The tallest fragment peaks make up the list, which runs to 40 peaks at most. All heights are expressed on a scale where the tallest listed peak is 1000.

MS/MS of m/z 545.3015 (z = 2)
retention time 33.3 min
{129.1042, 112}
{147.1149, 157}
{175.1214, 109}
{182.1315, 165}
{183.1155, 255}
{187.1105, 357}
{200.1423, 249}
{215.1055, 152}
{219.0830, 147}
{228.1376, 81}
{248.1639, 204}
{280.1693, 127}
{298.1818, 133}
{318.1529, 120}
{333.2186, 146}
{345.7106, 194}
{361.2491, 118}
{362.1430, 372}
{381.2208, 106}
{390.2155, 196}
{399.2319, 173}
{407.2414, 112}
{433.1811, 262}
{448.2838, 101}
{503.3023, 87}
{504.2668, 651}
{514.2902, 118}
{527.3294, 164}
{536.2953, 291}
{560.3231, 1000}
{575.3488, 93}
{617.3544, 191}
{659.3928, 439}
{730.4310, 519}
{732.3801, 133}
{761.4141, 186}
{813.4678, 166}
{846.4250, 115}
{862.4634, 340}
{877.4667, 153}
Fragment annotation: y1-H2O at 129.10; y1 at 147.11; a2 at 200.14; b2 at 228.14; y3 at 333.22; precursor-H2O 2+ at 536.30; y5 at 575.35; y7 at 761.41; y8 at 862.46
Sequences that fit:
1. QVTGEEISVK | 99%
Mods: none
Formula: C46H80N12O18
Mass error: +15.7 ppm
Matched intensity: 19%
Backbone bonds with an ion: 5 of 9
Measured neutral mass: 1088.588 Da
Probably co-isolated: DVM[Oxidation]AVGISQR (2+), giving y1 at 175.12; b2 at 215.11; b3 at 362.14; y3 at 390.22; b4 at 433.18; y4 at 503.30; y5 at 560.32; y6 at 659.39; y7 at 730.43; y8 at 877.47

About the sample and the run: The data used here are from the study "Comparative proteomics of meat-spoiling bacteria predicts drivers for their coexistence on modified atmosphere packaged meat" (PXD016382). Conditions of this sample: material: bacterial cells; medium: meat simulation medium; time: exponential growth phase. Proteins were subjected to digestion with trypsin. Fragmentation: HCD; instrument: Q Exactive HF-X.